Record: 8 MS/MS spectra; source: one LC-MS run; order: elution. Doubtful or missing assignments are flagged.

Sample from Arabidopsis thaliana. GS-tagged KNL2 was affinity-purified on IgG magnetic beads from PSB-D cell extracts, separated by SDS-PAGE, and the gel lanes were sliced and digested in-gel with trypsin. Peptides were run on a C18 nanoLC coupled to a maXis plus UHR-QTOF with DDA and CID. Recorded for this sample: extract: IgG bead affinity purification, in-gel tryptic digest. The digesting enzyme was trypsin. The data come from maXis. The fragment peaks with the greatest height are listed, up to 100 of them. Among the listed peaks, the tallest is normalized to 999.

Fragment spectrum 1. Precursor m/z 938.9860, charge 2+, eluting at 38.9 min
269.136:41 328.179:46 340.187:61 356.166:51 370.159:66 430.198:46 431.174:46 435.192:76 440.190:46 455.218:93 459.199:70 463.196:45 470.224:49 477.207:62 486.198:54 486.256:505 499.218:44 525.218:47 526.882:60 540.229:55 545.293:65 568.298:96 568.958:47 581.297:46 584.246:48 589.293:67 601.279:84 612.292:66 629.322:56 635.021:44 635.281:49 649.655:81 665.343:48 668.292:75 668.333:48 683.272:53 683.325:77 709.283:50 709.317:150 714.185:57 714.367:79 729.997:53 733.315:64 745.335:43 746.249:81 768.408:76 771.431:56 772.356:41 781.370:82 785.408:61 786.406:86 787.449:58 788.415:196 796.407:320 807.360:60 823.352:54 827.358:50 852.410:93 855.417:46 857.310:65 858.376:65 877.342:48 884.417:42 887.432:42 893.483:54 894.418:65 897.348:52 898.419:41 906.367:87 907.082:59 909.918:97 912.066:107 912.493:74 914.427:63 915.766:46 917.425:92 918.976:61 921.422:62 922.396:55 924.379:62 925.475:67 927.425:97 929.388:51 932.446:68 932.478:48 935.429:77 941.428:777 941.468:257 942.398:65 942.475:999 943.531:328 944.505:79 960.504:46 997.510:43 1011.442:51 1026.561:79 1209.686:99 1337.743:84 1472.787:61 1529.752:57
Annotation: y5 at 540.229 | y6 at 668.292 | y7 at 781.370 | y8 at 852.410 | y14²⁺ at 788.415 | b8 at 912.493 | b11 at 1209.686 | b12 at 1337.743 | b14²⁺ at 786.406 | y4-H2O at 435.192
Candidates:
#1 STLKPEQQLALQSM[Oxidation]LSS: 80%
#2 none of these: 20%

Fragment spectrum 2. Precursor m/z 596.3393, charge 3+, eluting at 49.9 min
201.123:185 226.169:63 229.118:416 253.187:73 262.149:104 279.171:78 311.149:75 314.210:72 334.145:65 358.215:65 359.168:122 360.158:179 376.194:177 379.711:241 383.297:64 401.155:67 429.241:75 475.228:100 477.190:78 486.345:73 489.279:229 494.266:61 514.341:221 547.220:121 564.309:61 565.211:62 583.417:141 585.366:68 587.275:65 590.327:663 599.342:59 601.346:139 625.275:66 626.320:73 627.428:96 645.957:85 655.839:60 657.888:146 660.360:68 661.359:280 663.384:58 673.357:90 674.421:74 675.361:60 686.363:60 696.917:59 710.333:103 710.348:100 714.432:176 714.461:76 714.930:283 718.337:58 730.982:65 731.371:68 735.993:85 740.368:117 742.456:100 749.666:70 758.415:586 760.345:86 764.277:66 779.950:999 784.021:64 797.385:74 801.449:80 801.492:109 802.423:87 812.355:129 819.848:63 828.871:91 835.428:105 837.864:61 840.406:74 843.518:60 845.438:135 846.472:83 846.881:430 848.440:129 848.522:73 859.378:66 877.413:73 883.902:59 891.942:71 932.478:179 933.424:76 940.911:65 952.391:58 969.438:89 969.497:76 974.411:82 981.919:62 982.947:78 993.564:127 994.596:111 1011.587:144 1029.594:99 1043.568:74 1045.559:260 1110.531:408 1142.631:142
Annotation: no assignments
Candidates: none found

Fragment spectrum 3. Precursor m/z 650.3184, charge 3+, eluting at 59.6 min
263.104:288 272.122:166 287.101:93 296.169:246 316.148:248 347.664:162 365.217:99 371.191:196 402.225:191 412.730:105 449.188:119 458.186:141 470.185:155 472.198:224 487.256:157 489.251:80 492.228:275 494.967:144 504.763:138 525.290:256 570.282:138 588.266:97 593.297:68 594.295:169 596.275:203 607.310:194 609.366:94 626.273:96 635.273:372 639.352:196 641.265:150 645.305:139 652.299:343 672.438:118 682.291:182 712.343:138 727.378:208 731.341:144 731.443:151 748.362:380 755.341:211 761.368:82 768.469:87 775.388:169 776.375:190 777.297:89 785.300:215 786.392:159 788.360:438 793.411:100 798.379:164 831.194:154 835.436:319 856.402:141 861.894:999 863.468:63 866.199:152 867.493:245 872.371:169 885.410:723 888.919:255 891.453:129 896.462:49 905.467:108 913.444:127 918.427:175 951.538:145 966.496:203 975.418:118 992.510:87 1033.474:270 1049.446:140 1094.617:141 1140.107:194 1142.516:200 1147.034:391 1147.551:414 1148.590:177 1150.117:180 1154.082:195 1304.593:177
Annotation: y4 at 449.188 | y5 at 635.273 | y6 at 748.362 | y7 at 885.410 | y11 at 1304.593 | y14²⁺ at 788.360 | y15²⁺ at 861.894 | y16²⁺ at 918.427 | y6-NH3 at 731.341 | int DGV at 272.122
Candidates:
#1 IIFDGVNSAFHLWCNGR: 99%
Formula: C89H129N25O23S; Theoretical neutral mass: 1947.9414 Da; Species: Escherichia coli

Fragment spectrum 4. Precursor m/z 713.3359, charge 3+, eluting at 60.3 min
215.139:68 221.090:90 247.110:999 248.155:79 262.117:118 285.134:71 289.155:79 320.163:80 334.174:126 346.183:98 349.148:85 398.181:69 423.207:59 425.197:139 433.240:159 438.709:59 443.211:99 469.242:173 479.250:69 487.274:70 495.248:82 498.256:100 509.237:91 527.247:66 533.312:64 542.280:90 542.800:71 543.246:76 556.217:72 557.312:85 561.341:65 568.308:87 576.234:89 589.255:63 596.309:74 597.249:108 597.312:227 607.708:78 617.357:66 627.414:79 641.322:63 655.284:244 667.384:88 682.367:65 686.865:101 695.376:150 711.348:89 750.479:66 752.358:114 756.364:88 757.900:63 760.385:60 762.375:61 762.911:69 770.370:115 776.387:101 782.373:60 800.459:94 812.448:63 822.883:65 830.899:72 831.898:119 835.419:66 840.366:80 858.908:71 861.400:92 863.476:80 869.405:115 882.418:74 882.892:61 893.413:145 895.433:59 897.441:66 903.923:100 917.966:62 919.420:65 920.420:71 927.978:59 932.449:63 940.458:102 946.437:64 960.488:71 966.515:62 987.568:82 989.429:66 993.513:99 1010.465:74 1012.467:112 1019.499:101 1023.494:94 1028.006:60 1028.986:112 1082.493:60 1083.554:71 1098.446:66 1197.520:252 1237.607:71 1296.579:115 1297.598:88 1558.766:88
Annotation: y2 at 247.110 | y3 at 346.183 | b2 at 221.090 | b3 at 334.174 | b5 at 596.309 | b6 at 695.376 | b9 at 1010.465 | b11 at 1237.607 | b17²⁺ at 946.437 | b15-NH3²⁺ at 822.883 | a5 at 568.308 | a6 at 667.384
Candidates:
#1 YGLYVVDEANIETHGMVPM: 75%
#2 none of these: 25%

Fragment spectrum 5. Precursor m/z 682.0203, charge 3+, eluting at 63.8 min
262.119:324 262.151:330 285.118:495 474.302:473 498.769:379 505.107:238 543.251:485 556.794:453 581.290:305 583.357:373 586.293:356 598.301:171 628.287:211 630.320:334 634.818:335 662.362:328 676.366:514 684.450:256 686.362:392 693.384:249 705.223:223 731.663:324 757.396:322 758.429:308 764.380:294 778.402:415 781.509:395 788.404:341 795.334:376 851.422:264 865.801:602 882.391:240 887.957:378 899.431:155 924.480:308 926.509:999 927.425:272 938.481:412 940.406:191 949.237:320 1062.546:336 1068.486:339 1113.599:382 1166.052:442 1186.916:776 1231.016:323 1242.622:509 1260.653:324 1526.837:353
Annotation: y4 at 474.302 | y6 at 676.366 | y8 at 926.509 | y9²⁺ at 556.794 | y15²⁺ at 887.957 | y16²⁺ at 938.481 | y10-NH3 at 1242.622
Candidates:
#1 APTSLTDVFWHISDLSVR: 90%
Formula: C93H142N24O28; Theoretical neutral mass: 2043.0425 Da

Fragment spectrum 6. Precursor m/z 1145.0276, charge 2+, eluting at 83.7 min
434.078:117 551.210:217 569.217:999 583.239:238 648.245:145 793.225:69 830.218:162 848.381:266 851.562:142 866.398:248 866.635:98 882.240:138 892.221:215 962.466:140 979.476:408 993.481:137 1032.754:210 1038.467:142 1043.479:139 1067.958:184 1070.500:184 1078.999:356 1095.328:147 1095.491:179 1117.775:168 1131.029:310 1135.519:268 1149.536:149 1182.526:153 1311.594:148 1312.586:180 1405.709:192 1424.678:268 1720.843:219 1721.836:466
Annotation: y5 at 569.217 | y9 at 1038.467 | y10 at 1135.519 | b15 at 1720.843 | y5-H2O at 551.210
Candidates:
#1 TFVGTPFWM[Oxidation]APEVIQNSEGY: 30%
#2 none of these: 70%

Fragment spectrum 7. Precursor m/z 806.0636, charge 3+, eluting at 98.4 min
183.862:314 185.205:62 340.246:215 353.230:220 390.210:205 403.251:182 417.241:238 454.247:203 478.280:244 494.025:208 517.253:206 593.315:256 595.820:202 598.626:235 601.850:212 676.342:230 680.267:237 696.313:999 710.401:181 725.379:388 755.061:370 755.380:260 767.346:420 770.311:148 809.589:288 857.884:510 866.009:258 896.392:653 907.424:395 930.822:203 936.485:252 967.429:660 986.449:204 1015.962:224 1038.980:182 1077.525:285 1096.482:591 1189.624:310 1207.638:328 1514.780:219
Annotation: y4 at 478.280 | y5 at 593.315 | y6 at 696.313 | y7 at 767.346 | y8 at 896.392 | y9 at 967.429 | y10 at 1096.482 | b9 at 936.485 | b12 at 1207.638 | b14²⁺ at 725.379 | b12-H2O at 1189.624 | b21-H2O²⁺ at 1038.980
Candidates:
#1 AVVELHTADGTLIEAEACDVGFR: 90%
Formula: C104H166N28O36S; Theoretical neutral mass: 2415.1740 Da; Species: Escherichia coli

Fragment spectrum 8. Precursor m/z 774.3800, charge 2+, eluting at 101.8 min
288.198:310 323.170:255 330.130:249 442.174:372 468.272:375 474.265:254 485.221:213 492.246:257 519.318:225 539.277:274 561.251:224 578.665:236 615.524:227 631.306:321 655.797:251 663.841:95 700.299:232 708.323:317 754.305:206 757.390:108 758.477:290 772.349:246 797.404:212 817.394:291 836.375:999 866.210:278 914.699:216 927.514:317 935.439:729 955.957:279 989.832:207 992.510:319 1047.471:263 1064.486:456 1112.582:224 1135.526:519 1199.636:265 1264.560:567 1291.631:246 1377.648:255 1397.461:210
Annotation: y2 at 288.198 | y4 at 474.265 | y6 at 708.323 | y7 at 836.375 | y8 at 935.439 | y9 at 1064.486 | y10 at 1135.526 | y11 at 1264.560 | y12 at 1377.648 | y9-NH3 at 1047.471 | int EAE at 330.130
Candidates:
#1 AVLEAEVQMCGELR: 99%
Formula: C64H110N18O22S2; Theoretical neutral mass: 1546.7483 Da; Species: Escherichia coli